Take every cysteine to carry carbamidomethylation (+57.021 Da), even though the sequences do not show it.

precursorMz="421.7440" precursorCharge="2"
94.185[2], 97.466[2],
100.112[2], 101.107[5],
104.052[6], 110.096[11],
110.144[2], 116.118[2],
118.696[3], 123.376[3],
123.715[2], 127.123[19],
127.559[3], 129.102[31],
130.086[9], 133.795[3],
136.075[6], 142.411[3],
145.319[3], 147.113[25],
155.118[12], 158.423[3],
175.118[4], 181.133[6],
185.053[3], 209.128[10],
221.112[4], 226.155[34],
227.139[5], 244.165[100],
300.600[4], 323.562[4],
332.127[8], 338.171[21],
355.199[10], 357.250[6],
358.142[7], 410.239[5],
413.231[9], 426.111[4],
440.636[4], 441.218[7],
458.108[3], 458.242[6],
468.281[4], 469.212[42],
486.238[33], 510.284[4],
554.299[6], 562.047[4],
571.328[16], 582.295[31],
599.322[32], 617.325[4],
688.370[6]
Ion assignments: 147.113 (y1 +K), 244.165 (y2 +P), 357.250 (y3 +L), 688.370 (y6 +AEM), 155.118 (b1 +[Delta:H(2)C(2)]-K), 226.155 (b2 +A), 355.199 (b3 +E), 486.238 (b4 +M), 599.322 (b5 +L), 129.102 (y1-H2O), 130.086 (y1-NH3), 227.139 (y2-NH3), 209.128 (b2-NH3), 338.171 (b3-NH3), 469.212 (b4-NH3), 582.295 (b5-NH3), 127.123 (a1), 458.242 (a4), 571.328 (a5), 413.231 (precursor-NH3++), 332.127 (int(AEM)), 101.107 (imm. K), 104.052 (imm. M)
Candidate peptides:
* [Delta:H(2)C(2)]-KAEMLPK [90%]
Mods: an acetaldehyde adduct on the N-terminus; Precursor mass error: +0.3 ppm; Explained intensity: 79%; Protein's organism: Flavobacterium johnsoniae

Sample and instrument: Sample origin: Flavobacterium johnsoniae UW101. Recorded for this sample: strain: UW101; extract: SDS-PAGE gel bands, trypsin digest. Cleavage enzyme: trypsin. Spectra were acquired on Orbitrap Fusion Lumos.